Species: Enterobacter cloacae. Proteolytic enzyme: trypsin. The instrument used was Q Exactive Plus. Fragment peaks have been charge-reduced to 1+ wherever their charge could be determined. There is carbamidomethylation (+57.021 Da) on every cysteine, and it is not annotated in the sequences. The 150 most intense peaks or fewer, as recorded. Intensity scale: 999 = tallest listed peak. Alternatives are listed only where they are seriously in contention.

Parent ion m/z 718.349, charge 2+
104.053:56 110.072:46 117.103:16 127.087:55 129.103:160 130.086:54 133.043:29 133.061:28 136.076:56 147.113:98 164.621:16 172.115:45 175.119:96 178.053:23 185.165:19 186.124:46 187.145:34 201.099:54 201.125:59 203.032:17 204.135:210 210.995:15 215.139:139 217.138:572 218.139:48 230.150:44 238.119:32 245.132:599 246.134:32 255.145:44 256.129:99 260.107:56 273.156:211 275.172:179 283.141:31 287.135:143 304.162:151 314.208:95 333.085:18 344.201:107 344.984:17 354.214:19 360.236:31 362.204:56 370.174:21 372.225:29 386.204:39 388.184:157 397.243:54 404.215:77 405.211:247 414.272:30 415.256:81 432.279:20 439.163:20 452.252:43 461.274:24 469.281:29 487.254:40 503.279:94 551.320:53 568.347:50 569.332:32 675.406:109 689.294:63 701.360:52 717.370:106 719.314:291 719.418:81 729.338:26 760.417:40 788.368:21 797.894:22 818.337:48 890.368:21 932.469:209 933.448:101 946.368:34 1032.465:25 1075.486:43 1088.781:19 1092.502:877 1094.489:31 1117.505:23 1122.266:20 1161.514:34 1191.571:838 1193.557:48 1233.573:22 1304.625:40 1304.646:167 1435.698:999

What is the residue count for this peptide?
Residues: 13.

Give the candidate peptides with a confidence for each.
MLVCGDKEVEAGK
How sure: very strong, 99%
Alternative assignments: none

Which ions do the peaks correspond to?
104.053 is immonium M; 129.103 is y1-H2O; 130.086 is y1-NH3; 133.043 is immonium C(cam); 147.113 is y1; 186.124 is y2-H2O; 204.135 is y2; 217.138 is a2; 218.139 is a2 isotope; 245.132 is b2; 246.134 is b2 isotope; 260.107 is int(VC); 275.172 is y3; 333.085 is int(CGD); 344.201 is b3; 386.204 is y4-H2O; 404.215 is y4; 503.279 is y5; 760.417 is y7; 932.469 is y9; 1075.486 is y10-NH3; 1092.502 is y10; 1191.571 is y11; 1304.646 is y12; 1435.698 is parent

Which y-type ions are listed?
y1, y2, y3, y4, y5, y7, y9, y10, y11 and y12.

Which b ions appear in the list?
b2 and b3.

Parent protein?
Threonine--tRNA ligase (thrS, A0AB37VCB6), residues 593 to 605 (other genes whose proteins hold it: 1).